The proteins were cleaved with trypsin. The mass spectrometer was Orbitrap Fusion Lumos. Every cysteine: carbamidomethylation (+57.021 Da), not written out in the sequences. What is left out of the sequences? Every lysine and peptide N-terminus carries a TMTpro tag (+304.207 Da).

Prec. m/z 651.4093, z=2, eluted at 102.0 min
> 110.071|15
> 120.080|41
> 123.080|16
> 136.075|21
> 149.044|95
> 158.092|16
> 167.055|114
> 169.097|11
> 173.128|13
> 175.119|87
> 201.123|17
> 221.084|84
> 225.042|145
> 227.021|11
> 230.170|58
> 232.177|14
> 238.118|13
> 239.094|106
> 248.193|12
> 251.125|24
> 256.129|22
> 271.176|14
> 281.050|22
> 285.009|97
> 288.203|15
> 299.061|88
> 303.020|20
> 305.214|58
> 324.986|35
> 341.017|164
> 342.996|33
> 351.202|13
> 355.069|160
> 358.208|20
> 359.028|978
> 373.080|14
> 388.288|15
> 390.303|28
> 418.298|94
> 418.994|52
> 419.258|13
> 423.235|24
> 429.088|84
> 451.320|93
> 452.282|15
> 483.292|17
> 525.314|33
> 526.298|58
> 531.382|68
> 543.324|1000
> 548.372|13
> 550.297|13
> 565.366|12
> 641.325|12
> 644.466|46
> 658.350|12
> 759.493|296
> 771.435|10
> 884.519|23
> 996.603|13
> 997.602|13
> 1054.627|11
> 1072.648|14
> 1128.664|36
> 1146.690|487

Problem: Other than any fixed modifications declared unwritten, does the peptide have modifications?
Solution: No, there is none to report.

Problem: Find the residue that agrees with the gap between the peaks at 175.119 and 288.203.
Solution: Observed difference: 113.084. Matching residue: leucine or isoleucine (L/I). Residue mass: 113.084.

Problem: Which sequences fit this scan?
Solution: LLIDPASLR (prob. 99%)

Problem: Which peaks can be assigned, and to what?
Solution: 158.09 -> y1-NH3 | 175.12 -> y1 | 238.12 -> internal PAS-H2O | 256.13 -> internal PAS | 271.18 -> y2-NH3 | 288.20 -> y2 | 305.21 -> intact tag | 358.21 -> y3-NH3 | 390.30 -> a1 | 418.30 -> b1 | 525.31 -> y5-H2O | 526.30 -> y5-NH3 | 531.38 -> b2 | 543.32 -> y5 | 641.33 -> y6-NH3 | 644.47 -> b3 | 658.35 -> y6 | 759.49 -> b4 | 771.44 -> y7 | 884.52 -> y8 | 996.60 -> b7-H2O | 997.60 -> b7-H2O isotope

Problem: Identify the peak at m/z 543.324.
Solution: m/z 543.324 is assigned as y5, that is, the last 5 residues (PASLR), charge 1+.

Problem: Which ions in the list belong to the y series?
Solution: y1, y2, y5, y6, y7 and y8.

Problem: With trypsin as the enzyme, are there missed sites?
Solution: None.

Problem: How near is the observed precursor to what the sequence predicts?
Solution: Error +0.1 ppm vs. calculated m/z 651.4092.